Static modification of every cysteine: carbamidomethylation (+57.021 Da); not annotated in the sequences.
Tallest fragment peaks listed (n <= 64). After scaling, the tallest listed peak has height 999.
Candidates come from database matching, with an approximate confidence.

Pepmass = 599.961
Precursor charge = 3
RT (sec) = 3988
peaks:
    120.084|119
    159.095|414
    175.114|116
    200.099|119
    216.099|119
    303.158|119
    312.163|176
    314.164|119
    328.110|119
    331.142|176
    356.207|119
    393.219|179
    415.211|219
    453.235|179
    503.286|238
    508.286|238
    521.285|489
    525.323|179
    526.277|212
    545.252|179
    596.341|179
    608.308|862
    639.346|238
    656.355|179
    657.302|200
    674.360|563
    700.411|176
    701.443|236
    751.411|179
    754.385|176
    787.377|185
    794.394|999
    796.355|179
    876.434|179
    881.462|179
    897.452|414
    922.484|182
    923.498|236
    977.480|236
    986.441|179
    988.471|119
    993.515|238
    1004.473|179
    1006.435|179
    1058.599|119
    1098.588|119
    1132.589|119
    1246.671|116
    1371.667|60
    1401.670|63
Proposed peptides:
1. QLSLTMMAQWSQFAR 99%
Modified residues: none
Molecular formula: C79H124N22O22S2
Calculated monoisotopic mass: 1796.8702 Da
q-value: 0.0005
What each peak is:
- F immonium, 120.084
- y1+, 175.114
- int(AQ), 200.099
- int(SQ), 216.099
- b3-NH3+, 312.163
- int(MAQ), 331.142
- y3+, 393.219
- y4+, 521.285
- b5-H2O+, 525.323
- b5-NH3+, 526.277
- y5+, 608.308
- b6-H2O+, 656.355
- b6-NH3+, 657.302
- b6+, 674.360
- b7-H2O+, 787.377
- y6+, 794.394
- b8+, 876.434
- y7+, 922.484
- b9-H2O+, 986.441
- y8+, 993.515
- b9+, 1004.473

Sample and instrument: The digest was prepared with trypsin.